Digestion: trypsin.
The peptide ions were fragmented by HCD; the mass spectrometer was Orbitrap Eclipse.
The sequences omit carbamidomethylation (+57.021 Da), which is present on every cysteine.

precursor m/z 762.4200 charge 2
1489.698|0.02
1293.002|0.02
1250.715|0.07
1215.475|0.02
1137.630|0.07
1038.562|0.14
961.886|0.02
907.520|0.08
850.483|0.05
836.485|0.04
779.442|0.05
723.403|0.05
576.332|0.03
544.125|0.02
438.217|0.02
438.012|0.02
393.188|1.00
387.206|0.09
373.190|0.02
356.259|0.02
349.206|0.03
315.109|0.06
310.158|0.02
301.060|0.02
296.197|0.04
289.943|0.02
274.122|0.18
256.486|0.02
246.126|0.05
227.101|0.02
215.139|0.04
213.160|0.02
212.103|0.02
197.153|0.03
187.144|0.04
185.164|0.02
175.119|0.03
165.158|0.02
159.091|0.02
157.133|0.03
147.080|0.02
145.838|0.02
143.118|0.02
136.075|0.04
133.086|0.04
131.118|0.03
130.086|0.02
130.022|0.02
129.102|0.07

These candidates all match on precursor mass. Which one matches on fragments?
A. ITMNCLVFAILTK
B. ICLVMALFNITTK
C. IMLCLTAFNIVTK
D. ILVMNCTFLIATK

Answer B: ICLVMALFNITTK.

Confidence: high, 99%
What each peak is:
y1-H2O: 129.102
y1-NH3: 130.086
a2: 246.126
b2: 274.122
y3: 349.206
int. CLV: 373.190
b3: 387.206
y5: 576.332
y6: 723.403
y7: 836.485
y8: 907.520
y9: 1038.562
y10: 1137.630
y11: 1250.715